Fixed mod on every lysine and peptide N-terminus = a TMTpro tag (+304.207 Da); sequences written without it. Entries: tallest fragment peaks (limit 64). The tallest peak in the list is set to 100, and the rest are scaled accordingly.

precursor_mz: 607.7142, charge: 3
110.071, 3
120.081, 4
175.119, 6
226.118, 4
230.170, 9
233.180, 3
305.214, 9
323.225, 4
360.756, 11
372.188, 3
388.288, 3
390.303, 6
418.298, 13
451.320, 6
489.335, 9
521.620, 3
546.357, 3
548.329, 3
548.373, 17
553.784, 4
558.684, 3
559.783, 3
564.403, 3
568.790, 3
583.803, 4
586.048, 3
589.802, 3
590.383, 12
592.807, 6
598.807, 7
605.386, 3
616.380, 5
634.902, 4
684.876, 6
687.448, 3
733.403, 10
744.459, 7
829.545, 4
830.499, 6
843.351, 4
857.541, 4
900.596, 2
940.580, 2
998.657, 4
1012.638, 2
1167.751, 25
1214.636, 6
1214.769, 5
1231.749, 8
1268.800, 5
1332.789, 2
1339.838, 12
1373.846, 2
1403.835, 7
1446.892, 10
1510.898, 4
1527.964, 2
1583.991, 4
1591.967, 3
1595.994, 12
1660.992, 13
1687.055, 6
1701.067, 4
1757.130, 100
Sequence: LATPGLM(+15.99)IRPK [almost certain, 99%]
Error: +0.3 ppm
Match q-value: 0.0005
Marked peaks:
305.21,intact tag
390.30,a1
418.30,b1
451.32,y1
489.34,b2
548.37,y2
590.38,b3
616.38,y8²⁺
744.46,b5
829.55,a6
857.54,b6
900.60,y5-CH4SO
940.58,b7-CH4SO
1167.75,y8-CH4SO
1231.75,y8
1268.80,y9-CH4SO
1332.79,y9
1339.84,y10-CH4SO
1403.84,y10

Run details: Source organism: Mus musculus. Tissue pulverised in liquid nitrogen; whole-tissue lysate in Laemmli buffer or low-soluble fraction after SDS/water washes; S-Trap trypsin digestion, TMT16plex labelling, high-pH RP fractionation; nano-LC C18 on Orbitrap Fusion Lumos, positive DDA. Recorded for this sample: strain: C57BL/6J; genotype: wild type; mixed in run: ages 6, 15, 24 and 30 months. The digesting enzyme was trypsin. The data come from Orbitrap Fusion Lumos.